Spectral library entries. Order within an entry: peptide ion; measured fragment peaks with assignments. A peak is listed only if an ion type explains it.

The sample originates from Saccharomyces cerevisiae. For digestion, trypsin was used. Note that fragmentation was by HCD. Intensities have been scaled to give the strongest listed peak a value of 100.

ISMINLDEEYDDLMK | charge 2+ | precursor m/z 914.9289
104.054	51 <imm(M)>
147.114	14 <y1>
173.130	14 <a2>
183.115	14 <b2-H2O>
191.087	8 <SM-CO internal>
200.142	10 <IN-CO internal>
201.126	32 <b2>
217.139	31 <MI-CO internal>
219.082	16 <SM internal>
228.136	24 <IN internal>
245.134	11 <MI internal>
278.156	14 <y2>
314.157	100 <b3-H2O>
332.167	42 <b3>
341.222	6 <INL internal>
359.179	16 <MIN internal>
391.242	16 <y3>
417.258	18 <a4>
445.253	9 <b4>
446.211	10 <SMIN internal>
506.269	22 <y4>
541.286	8 <b5-H2O>
542.271	22 <b5-NH3>
559.297	17 <b5>
621.297	17 <y5>
672.382	8 <b6>
784.363	27 <y6>
1024.439	9 <y8-H2O>
1042.449	33 <y8>
1157.477	91 <y9>
1270.562	41 <y10>
1367.584	10 <y11-NH3>
1384.606	90 <y11>
1497.692	24 <y12>
Confidence: 0.99

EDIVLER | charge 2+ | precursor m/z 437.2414
84.045	14 <imm(E-H2O)>
86.097	100 <imm(L/I)>
102.056	23 <a1>
158.094	5 <y1-NH3>
175.121	33 <y1>
185.167	14 <IV-CO internal>
213.162	4 <IV internal>
215.141	25 <LE-CO internal>
217.084	4 <a2>
225.126	7 <LE-H2O internal>
227.069	9 <b2-H2O>
243.136	5 <LE internal>
245.079	9 <b2>
304.165	10 <y2>
417.250	40 <y3>
516.319	38 <y4>
629.404	10 <y5>
Confidence: 0.99